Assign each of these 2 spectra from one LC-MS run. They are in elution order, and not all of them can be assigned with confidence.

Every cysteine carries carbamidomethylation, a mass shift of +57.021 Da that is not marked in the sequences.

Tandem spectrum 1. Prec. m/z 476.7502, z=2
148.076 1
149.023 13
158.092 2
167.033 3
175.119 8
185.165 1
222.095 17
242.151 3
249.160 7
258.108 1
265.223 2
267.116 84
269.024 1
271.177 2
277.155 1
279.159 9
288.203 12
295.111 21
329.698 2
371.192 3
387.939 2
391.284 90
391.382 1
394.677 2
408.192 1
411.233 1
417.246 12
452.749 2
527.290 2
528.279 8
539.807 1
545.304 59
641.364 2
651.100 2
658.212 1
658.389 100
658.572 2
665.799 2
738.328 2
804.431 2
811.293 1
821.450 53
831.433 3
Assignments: {"175.12": "y1 +R", "288.20": "y2 +L", "417.25": "y3 +E", "545.30": "y4 +Q", "658.39": "y5 +I", "329.70": "y5++", "821.45": "y6 +Y", "411.23": "y6++", "295.11": "b2 +MY", "408.19": "b3 +I", "158.09": "y1-NH3", "271.18": "y2-NH3", "527.29": "y4-H2O", "528.28": "y4-NH3", "641.36": "y5-NH3", "804.43": "y6-NH3", "267.12": "a2", "242.15": "int IQ", "249.16": "int YI-CO", "258.11": "int QE", "277.16": "int YI", "371.19": "int IQE"}
First choice: MYIQELR (very strong)
Error: +1.1 ppm
From protein: Protein diaphanous homolog 1 (DIAPH1, O60610)
Protein positions: 147-153
Neutral mass: 951.486 Da
Cleavage: one end was not made by the enzyme

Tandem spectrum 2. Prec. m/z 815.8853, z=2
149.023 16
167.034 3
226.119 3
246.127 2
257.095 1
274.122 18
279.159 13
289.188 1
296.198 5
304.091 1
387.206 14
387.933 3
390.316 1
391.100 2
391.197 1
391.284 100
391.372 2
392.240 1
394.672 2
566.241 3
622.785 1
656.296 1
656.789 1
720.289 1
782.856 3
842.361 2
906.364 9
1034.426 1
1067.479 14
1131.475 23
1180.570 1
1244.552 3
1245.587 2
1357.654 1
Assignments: {"906.36": "y7", "1034.43": "y8 +Q", "1131.48": "y9 +P", "566.24": "y9++", "1244.55": "y10 +L", "622.79": "y10++", "1357.65": "y11 +I", "274.12": "b2 +LC", "387.21": "b3 +I", "842.36": "y7-CH4SO", "1067.48": "y9-CH4SO", "246.13": "a2"}
First choice: LCILPQPEDM(+15.99)NER (moderate)
Neutral mass: 1629.756 Da

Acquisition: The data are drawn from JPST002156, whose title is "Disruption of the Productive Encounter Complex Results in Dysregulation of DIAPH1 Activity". The material is from Homo sapiens. Cross-linking mass spectrometry was used with NMR to locate the disordered basic RRKR motif of the DIAPH1 autoinhibitory domain (DAD) when bound to the N-terminal inhibitory domain (DID). Recombinant DID and DAD were mixed equimolar with excess cross-linker, separated by SDS-PAGE, and in-gel digested to identify cross-linked peptides. Experimental condition: material: recombinant DIAPH1 DID-DAD protein complex; treatment: cross-linker BS3 (bis(sulfosuccinimidyl)suberate); extract: SDS-PAGE band, in-gel trypsin digest. Digestion of the proteins employed trypsin. Instrument: LTQ Orbitrap Velos (fragmentation by HCD).